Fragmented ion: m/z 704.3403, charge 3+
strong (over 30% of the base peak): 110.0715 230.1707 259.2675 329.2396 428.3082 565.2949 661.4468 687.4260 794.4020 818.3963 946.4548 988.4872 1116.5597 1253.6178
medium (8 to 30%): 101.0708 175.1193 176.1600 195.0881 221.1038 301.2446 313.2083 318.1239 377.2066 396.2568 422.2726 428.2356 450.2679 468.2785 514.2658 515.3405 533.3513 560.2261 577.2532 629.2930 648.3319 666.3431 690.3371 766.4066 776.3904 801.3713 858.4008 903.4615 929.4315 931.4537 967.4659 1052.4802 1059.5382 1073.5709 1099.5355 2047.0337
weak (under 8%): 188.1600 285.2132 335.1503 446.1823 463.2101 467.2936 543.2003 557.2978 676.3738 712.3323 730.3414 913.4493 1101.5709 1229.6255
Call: (+229.16)-M(+15.99)HN(+0.98)TQHGLQQLNQC(+57.02)R
How sure: near certain
Close rivals: none found
Mods: a TMT 6/10/11-plex tag on the N-terminus, oxidation on M1, deamidation on N3 and carbamidomethylation on C14 | Calculated mass: 2109.9999 Da | Organism: Bacillus subtilis | Neutral mass: 2109.999 Da | Residues whose order the peaks leave open: none
Labelled peaks: Imm-Q (101.07) | Imm-H (110.07) | y1 (175.12) | intact tag (230.17) | y2-NH3 (318.12) | y2 (335.15) | b1 (377.21) | y3-NH3 (446.18) | b2-CH4SO (450.27) | y3 (463.21) | b2 (514.27) | y4-NH3 (560.23) | b3-CH4SO (565.29) | y4 (577.25) | b3 (629.29) | b4-CH4SO (666.34) | y5 (690.34) | b4-H2O (712.33) | b4 (730.34) | b5-CH4SO (794.40) | y6-NH3 (801.37) | y6 (818.40) | b5 (858.40) | y7-NH3 (929.43) | y7 (946.45) | b7-CH4SO (988.49) | b7 (1052.48) | y8 (1059.54) | y9-NH3 (1099.54) | b8-CH4SO (1101.57) | y9 (1116.56) | b9-CH4SO (1229.63) | y10 (1253.62)

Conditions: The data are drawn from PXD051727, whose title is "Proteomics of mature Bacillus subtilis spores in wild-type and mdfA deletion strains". The sample under study is from Bacillus subtilis PY79. Experimental condition: strain: PY79; material: mature spores; extract: high pH reversed-phase peptide fraction; fraction: 3. The peptides result from digestion with trypsin. Instrument for these spectra: Orbitrap Fusion.